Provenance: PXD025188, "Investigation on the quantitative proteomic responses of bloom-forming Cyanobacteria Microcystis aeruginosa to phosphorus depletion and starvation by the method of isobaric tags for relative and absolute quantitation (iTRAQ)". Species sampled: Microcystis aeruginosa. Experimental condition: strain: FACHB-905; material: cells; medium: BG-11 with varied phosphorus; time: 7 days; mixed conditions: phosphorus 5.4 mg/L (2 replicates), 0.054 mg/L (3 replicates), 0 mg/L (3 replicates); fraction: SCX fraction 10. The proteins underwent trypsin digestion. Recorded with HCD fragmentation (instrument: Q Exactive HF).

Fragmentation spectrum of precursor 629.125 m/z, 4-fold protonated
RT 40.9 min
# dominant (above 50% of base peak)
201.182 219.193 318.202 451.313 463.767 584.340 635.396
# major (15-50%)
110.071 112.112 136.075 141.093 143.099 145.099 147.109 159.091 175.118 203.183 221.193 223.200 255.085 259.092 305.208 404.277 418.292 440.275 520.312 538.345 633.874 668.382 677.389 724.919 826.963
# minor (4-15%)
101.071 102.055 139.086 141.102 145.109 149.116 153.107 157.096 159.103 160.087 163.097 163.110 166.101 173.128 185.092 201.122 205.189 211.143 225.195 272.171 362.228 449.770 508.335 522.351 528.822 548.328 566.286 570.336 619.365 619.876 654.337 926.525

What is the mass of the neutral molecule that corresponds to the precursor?
With 1.00728 as the proton mass, (m/z − 1.00728) × 4 = 2512.471 Da.

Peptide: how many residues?
The peptide has 19 residues.

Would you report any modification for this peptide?
Affirmative: an iTRAQ 8-plex tag on the N-terminus and an iTRAQ 8-plex tag on K19.

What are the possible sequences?
[iTRAQ8plex]-VTLGGGHLQVSLADLLPSK[iTRAQ8plex]
Conf.: high

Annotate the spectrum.
y1 = 451.313, y2 = 538.345, y3 = 635.396, y3²⁺ = 318.202, b1 = 404.277, b7 = 926.525, b7²⁺ = 463.767, b8²⁺ = 520.312, b9²⁺ = 584.340, b10²⁺ = 633.874, b11²⁺ = 677.389, b14²⁺ = 826.963, b11-H2O²⁺ = 668.382, b12-H2O²⁺ = 724.919, int(PS-CO) = 157.096, int(SL-CO) = 173.128, int(PS) = 185.092, int(SL) = 201.122, int(LP) = 211.143, immonium Q = 101.071, immonium H = 110.071, cleaved tag = 305.208

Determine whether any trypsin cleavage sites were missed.
No, none.